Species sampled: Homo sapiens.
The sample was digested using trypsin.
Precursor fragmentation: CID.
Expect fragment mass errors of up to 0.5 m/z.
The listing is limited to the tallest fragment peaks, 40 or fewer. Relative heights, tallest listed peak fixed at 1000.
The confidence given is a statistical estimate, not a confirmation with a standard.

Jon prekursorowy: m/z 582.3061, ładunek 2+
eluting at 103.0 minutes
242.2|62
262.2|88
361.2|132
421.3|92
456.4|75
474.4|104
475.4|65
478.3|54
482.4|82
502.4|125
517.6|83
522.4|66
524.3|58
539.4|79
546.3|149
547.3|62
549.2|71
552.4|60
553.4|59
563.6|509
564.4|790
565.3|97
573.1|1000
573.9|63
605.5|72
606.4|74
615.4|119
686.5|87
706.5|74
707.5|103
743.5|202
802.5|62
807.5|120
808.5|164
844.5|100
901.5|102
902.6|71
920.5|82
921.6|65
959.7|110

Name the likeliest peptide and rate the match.
GFDTGALDVIR
Confidence: 99%

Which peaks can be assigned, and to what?
421.3 b_4, 478.3 b_5, 502.4 y_4, 549.2 b_6, 573.1 precursor-H2O++, 615.4 y_5, 686.5 y_6, 743.5 y_7, 844.5 y_8, 959.7 y_9